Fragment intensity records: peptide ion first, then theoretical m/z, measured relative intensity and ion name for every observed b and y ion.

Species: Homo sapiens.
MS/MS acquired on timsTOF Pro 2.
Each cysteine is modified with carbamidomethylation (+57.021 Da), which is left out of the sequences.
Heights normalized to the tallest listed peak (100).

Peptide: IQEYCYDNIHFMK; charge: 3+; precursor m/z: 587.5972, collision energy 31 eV
242.150:36 b2
425.222:90 y3
562.281:69 y4
614.268:100 y9++
742.319:28 b11++
789.408:43 y6
904.435:23 y7
1067.498:11 y8
1227.529:44 y9
1519.634:28 y11

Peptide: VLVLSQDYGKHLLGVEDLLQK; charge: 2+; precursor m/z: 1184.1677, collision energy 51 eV
312.228:53 b3
501.340:100 y4
616.366:15 y5
745.409:38 y6
755.430:35 b7
901.499:38 y8
1103.609:13 b10
1127.667:13 y10
1353.753:62 b12
1449.842:29 y13

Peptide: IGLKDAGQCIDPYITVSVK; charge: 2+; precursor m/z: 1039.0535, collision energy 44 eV
432.282:20 y4
527.319:100 b5
533.329:68 y5
598.356:45 b6
783.436:18 b8
809.477:64 y7
906.529:43 y8
943.467:23 b9
1171.578:18 b11

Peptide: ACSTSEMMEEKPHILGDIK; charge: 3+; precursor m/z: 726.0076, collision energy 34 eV
260.197:65 y2
319.107:47 b3
432.245:68 y4
446.766:45 y8++
510.814:27 y9++
545.329:100 y5
658.413:71 y6
770.897:87 y13++
872.889:29 b15++
878.934:71 y15++
892.525:32 y8
929.458:67 y16++
958.913:15 b17++
972.974:81 y17++
1020.620:83 y9
1149.663:31 y10

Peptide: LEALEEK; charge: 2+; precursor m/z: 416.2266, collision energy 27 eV
276.155:74 y2
314.171:33 b3
405.198:42 y3
427.255:36 b4
518.282:73 y4
589.319:100 y5
718.362:49 y6

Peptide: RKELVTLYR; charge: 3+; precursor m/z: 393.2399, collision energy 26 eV
285.203:10 b2
338.182:46 y2
414.246:71 b3
451.266:44 y3
511.306:30 y8++
527.330:31 b4
552.314:100 y4
626.398:42 b5
651.382:7 y5
840.530:9 b7

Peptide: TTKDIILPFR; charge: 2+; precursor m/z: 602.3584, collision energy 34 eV
419.240:61 y3
446.225:40 b4
532.324:41 y4
645.408:100 y5
758.492:49 y6
873.519:34 y7
1001.614:42 y8

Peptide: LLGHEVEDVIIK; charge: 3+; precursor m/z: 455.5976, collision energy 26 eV
260.197:86 y2
373.281:42 y3
472.349:14 y4
541.298:49 y9++
550.298:65 b5
569.809:82 y10++
587.376:30 y5
626.351:37 y11++
649.367:100 b6
716.419:60 y6
815.487:37 y7
893.436:73 b8
944.530:34 y8
992.505:95 b9

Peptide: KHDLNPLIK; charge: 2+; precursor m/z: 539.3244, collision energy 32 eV
260.197:18 y2
266.161:54 b2
470.334:93 y4
584.377:100 y5
608.315:18 b5
697.461:18 y6
812.488:19 y7
931.536:84 b8
949.547:84 y8

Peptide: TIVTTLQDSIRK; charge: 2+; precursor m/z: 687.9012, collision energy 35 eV
215.139:37 b2
303.214:17 y2
314.207:46 b3
415.255:40 b4
416.298:89 y3
503.330:24 y4
516.303:17 b5
618.357:27 y5
629.387:8 b6
746.416:100 y6
757.445:28 b7
859.500:37 y7
872.472:13 b8
960.547:60 y8
1061.595:86 y9
1160.663:33 y10
1228.690:14 b11

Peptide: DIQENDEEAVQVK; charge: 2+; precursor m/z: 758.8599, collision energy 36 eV
229.118:62 b2
246.181:11 y2
357.177:72 b3
374.240:70 y3
473.308:58 y4
486.219:60 b4
544.345:76 y5
600.262:62 b5
673.388:90 y6
715.289:43 b6
802.430:100 y7
844.332:29 b7
917.457:25 y8
973.375:33 b8
1031.500:73 y9
1044.412:59 b9
1143.480:12 b10
1160.543:71 y10
1288.602:45 y11
1370.607:24 b12

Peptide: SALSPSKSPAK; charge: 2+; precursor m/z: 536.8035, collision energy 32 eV
315.203:43 y3
402.235:93 y4
530.330:48 y5
714.414:100 y7
801.446:83 y8

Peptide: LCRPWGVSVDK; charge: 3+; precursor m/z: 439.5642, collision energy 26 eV
274.122:11 b2
478.742:100 b8++
522.285:63 y9++
602.301:78 y10++
887.462:25 y8